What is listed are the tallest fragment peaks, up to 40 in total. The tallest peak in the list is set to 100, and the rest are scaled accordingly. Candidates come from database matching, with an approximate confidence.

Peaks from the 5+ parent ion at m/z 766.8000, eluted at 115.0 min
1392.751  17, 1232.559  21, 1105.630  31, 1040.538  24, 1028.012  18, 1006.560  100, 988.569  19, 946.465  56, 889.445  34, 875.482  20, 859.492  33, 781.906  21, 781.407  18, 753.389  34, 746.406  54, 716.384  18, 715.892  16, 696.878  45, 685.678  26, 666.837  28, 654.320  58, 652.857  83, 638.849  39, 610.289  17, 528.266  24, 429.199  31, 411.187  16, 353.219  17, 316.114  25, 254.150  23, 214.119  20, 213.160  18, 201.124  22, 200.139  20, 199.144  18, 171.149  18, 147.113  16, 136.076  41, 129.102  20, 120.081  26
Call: IRRPHDYQPLPGMSENPSVYVPGVVSTVVPDSAHK via the M+1 peak, 90%
Formula: C170H266N48O51S
Share of listed intensity explained: 45%
Species: Homo sapiens
Neutral mass: 3828.964 Da (M+1 peak)
Residues the ladder does not order: I1-L10, P11-G12, S14-E15, P17-Y20, P22-V25, S26-V28, P30-H34
Assigned peaks:
- 147.113: y(1)
- 654.320: y(6)
- 753.389: y(7)
- 1040.538: y(10)
- 1392.751: y(14)
- 696.878: y(14)++
- 746.406: y(15)++
- 638.849: b(10)++
- 715.892: b(12)++
- 781.407: b(13)++
- 889.445: b(15)++
- 946.465: b(16)++
- 129.102: y(1)-H2O
- 254.150: internal VPG
- 353.219: internal VPGV
- 136.076: imm. Y
- 781.906: b(13)++ isotope

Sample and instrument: In terms of species, the sample is from Homo sapiens. Conditions of this sample: material: cells. Proteolysis was carried out with trypsin. Fragmentation was carried out by HCD.